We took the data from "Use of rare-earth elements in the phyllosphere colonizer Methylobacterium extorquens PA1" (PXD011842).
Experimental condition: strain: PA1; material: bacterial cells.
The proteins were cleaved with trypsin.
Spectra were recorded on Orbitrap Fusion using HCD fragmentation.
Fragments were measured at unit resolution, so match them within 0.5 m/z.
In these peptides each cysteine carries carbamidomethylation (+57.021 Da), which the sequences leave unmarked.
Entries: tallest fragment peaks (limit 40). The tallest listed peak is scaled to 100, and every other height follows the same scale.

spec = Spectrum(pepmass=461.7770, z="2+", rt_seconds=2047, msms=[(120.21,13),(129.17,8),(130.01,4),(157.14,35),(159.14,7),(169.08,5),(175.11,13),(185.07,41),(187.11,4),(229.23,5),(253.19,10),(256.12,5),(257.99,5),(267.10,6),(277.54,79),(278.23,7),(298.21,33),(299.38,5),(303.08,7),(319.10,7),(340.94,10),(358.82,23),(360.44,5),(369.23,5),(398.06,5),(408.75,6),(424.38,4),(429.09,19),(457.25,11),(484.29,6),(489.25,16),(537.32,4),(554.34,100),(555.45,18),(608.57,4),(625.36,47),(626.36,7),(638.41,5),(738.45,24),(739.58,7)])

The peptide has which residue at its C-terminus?
Arginine, written R.

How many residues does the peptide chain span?
9 amino acid residues.

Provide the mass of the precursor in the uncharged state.
921.539 Da; that is (m/z − 1.00728) times 2.

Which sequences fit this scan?
ALIAPPQGR - very high

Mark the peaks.
y5 (554.34) | y5(2+) (277.54) | y6 (625.36) | b2 (185.07) | a2 (157.14) | b3 (298.21) | y7 (738.45) | y5 isotope (555.45) | y1 (175.11) | y4 (457.25) | y7 isotope (739.58) | y6 isotope (626.36) | b4 (369.23) | y4(2+) (229.23) | y5-17 (537.32)

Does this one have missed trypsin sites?
No site was missed.

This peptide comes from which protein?
DUF853 family protein (KEC54_25410, A0AAX3WDR9), residues 383 to 391; number of other genes with the same peptide: 2.

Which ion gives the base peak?
The peak at m/z 554.34 belongs to y5, i.e. the last 5 residues (PPQGR), charge 1+.

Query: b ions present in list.
b2, b3 and b4.